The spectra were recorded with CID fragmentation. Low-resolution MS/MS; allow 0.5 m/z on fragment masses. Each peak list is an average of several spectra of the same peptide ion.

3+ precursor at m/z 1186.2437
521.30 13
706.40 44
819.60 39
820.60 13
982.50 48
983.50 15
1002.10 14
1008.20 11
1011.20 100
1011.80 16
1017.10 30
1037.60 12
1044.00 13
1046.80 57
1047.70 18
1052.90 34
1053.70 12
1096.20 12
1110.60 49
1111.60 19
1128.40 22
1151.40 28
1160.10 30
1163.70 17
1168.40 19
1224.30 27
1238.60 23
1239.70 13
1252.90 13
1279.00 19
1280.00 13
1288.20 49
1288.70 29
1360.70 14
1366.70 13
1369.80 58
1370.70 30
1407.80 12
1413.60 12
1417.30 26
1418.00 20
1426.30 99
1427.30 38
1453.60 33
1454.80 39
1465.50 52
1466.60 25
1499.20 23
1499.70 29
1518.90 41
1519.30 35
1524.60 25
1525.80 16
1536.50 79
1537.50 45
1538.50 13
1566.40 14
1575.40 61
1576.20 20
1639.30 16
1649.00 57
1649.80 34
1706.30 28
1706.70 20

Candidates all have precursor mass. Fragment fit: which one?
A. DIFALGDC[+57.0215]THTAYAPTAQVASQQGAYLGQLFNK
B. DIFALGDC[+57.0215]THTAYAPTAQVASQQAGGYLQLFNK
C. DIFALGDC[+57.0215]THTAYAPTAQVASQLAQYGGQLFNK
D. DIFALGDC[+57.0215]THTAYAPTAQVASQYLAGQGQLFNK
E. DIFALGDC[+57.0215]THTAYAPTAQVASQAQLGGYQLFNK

DIFALGDC[+57.0215]THTAYAPTAQVASQQGAYLGQLFNK, option A.

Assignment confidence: confident, 99%
Labelled peaks:
1011.20	y19^2
1426.30	b27^2
1536.50	b14
1575.40	b30^2
1369.80	b26^2
1046.80	y20^2
1649.00	b31^2
1465.50	b13
1288.20	b25^2
1110.60	y10
982.50	y8
1537.50	b14 13C
706.40	y6
1518.90	b29^2
819.60	y7
1454.80	b28^2
1052.90	b20^2
1453.60	y13
1017.10	b19^2
1160.10	b22^2
1499.70	y28^2
1706.30	b32^2
1224.30	b23^2
1417.30	b27-H2O^2
1524.60	y14
1466.60	b13 13C
1238.60	y11
1128.40	y21^2
1111.60	y10 13C
1163.70	y22^2
983.50	y8 13C
1566.40	b30-H2O^2
1360.70	b26-H2O^2
1002.10	y19-H2O^2
820.60	y7 13C
1252.90	b24^2
1239.70	y11 13C
521.30	y4
1366.70	y12
1413.60	y26^2
1037.60	y29^3 or y20-H2O^2
1096.20	b21^2
1008.20	b19-H2O^2